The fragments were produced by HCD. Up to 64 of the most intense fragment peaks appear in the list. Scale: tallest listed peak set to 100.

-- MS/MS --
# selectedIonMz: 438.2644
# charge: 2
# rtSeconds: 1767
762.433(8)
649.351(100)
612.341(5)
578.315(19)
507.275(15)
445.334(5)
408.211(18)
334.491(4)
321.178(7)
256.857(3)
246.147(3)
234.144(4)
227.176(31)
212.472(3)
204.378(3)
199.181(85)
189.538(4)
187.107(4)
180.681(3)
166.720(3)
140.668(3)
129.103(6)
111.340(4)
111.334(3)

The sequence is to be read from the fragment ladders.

The precursor has m/z 438.2644 and charge 2+, which gives a neutral mass of 874.514 Da.

y-ion ladder, read starting at the C-terminus, from H2O plus a proton (19.018):
y2 234.144: +215.126 = possibly K + S (order not shown)
y3 321.178: +87.034 = S
y4 408.211: +87.033 = S
y5 507.275: +99.064 = V
y6 578.315: +71.040 = A
y7 649.351: +71.036 = A
y8 762.433: +113.082 = L/I
MH+ exceeds the last y ion by 113.09, corresponding to L/I

What the steps support is LLAAVSS(215.126 Da); they leave the rest open. L stands for leucine or isoleucine, which have the same mass.

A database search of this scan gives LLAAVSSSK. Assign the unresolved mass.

215.126 = SK (calculated 215.127)
The peptide's calculated mass is 874.512 Da.

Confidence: 99%
Assigned peaks: 234.144 -> y2+ +SK; 321.178 -> y3+ +S; 408.211 -> y4+ +S; 507.275 -> y5+ +V; 578.315 -> y6+ +A; 649.351 -> y7+ +A; 762.433 -> y8+ +L; 227.176 -> b2+ +LL; 129.103 -> y1-H2O+; 199.181 -> a2+; 187.107 -> int. VS